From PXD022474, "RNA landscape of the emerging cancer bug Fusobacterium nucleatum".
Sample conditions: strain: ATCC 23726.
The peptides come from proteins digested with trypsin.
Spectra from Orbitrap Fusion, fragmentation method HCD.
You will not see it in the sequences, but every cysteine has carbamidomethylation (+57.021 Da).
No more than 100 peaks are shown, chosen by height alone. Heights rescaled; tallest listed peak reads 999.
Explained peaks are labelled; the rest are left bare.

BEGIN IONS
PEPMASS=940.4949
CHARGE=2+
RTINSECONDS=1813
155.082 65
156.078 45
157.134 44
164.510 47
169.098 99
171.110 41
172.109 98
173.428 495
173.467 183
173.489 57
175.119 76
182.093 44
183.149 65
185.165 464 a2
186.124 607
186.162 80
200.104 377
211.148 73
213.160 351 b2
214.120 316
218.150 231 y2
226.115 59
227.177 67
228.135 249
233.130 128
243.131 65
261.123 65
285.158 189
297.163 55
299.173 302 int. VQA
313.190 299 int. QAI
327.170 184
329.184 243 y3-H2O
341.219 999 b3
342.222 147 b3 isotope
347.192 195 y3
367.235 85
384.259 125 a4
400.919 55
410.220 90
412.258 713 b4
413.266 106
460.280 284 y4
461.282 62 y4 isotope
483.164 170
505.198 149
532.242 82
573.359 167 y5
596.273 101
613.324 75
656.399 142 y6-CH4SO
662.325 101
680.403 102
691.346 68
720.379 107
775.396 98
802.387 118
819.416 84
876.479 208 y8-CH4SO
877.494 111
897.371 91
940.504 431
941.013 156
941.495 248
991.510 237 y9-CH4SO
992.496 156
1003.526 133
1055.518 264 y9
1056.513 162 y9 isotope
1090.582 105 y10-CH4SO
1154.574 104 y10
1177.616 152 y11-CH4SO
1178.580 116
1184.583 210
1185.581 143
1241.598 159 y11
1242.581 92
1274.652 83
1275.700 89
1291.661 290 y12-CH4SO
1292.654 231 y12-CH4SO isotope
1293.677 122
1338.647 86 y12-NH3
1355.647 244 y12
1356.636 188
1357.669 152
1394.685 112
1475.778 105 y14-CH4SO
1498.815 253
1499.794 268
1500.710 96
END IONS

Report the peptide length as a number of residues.
The peptide has 17 residues.

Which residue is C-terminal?
Lysine (K).

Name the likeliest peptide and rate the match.
IVQAINSVDGYM(ox)IIEAK - 99%

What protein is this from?
Pyridine nucleotide-disulfide oxidoreductase (HMPREF0397_0780, D5RC45), residues 95 to 111.

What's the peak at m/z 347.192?
m/z 347.192 represents y3, namely the last 3 residues (EAK), charge 1+.

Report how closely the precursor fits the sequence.
Theoretical m/z 940.4953; mass error -0.5 ppm.

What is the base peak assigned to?
The peak at m/z 341.219 is the ion b3, which here means the first 3 residues (IVQ), charge 1+.